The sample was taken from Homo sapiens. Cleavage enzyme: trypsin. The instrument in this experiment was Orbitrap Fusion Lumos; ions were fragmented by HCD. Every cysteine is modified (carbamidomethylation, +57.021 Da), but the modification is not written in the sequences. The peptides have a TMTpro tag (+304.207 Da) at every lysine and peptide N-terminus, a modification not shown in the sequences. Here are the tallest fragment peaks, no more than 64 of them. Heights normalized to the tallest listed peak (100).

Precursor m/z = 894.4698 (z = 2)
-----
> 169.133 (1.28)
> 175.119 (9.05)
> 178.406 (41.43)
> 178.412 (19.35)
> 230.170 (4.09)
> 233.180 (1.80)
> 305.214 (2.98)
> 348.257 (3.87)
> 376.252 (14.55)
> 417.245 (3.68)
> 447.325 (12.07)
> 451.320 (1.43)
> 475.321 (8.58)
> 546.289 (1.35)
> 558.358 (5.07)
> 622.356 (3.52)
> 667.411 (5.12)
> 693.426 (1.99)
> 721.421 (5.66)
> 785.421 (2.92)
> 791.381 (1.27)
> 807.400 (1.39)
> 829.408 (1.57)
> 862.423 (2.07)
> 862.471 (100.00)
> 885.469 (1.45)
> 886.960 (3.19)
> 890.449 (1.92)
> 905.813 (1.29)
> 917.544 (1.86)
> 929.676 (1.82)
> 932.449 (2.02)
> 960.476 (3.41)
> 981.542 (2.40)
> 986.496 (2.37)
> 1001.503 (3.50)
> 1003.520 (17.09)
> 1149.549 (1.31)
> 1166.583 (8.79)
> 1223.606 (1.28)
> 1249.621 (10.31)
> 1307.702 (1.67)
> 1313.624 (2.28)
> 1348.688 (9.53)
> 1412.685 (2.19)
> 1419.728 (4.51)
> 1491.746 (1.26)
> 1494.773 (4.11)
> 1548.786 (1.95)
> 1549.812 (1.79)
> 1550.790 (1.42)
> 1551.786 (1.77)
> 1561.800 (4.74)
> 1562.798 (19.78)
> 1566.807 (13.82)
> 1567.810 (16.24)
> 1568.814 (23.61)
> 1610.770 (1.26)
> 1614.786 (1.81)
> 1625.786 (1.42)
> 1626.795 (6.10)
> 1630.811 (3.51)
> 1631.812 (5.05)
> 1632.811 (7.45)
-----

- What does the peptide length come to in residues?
  Residue count: 12.

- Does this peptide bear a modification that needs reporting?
  Yes. What should be reported: oxidation on M3.

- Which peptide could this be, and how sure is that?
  {"AVM[Oxidation]YPVFNELER": 0.99}

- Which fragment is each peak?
  175.119,y1
305.214,cleaved tag
348.257,a1
376.252,b1
417.245,y3
447.325,a2
475.321,b2
546.289,y4
558.358,b3-CH4SO
622.356,b3
721.421,b4-CH4SO
785.421,b4
807.400,y6
862.471,parent-CH4SO++
885.469,parent-H2O++
917.544,b6-CH4SO
981.542,b6
986.496,y8-NH3
1003.520,y8
1149.549,y9-NH3
1166.583,y9
1249.621,y10-CH4SO
1307.702,b9-CH4SO
1313.624,y10
1348.688,y11-CH4SO
1412.685,y11